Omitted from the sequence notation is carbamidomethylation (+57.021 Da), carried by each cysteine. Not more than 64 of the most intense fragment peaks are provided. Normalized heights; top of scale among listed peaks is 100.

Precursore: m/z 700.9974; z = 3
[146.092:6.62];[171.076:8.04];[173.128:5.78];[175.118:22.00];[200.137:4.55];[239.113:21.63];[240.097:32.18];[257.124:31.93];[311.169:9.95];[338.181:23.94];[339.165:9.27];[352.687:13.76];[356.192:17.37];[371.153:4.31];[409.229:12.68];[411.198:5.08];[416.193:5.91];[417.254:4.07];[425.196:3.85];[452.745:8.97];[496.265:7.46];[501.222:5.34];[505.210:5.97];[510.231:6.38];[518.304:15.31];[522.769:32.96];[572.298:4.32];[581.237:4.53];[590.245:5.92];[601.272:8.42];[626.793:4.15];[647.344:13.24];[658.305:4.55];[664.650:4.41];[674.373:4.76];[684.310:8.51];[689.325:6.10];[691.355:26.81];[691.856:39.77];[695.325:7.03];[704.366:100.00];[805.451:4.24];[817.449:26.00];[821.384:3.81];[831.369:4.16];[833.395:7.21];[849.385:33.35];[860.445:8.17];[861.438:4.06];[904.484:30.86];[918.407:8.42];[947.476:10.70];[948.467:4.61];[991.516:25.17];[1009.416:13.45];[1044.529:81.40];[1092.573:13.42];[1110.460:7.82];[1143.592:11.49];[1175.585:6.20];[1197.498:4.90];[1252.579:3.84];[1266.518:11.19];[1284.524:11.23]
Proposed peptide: ERWETFCTSSLGETNKR
Probability: 0.99
PTMs: only the fixed ones | Elemental formula: C88H137N27O31S | Error: +0.4 ppm | From protein: Serine/threonine-protein phosphatase 6 regulatory subunit 3 (PPP6R3, Q5H9R7) | Order not shown by the fragments: E1-E4, T5-F6, N15-K16
Ion assignments: 175.118 y(1), 352.687 y(6)²⁺, 409.229 y(7)²⁺, 416.193 b(6)-H2O²⁺, 417.254 y(3), 425.196 b(6)²⁺, 452.745 y(8)²⁺, 496.265 y(9)²⁺, 505.210 b(7)²⁺, 518.304 y(4), 590.245 b(9)-H2O²⁺, 601.272 b(4), 626.793 y(11)²⁺, 647.344 y(5), 684.310 b(5)-H2O, 695.325 precursor-NH3³⁺, 704.366 y(6), 817.449 y(7), 821.384 a(6), 831.369 b(6)-H2O, 849.385 b(6), 904.484 y(8), 991.516 y(9), 1009.416 b(7), 1092.573 y(10), 1110.460 b(8), 1197.498 b(9), 1252.579 y(11), 1266.518 b(10)-H2O, 1284.524 b(10)

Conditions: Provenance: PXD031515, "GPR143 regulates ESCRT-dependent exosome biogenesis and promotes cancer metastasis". Sample species: Homo sapiens. Acquired on Q Exactive.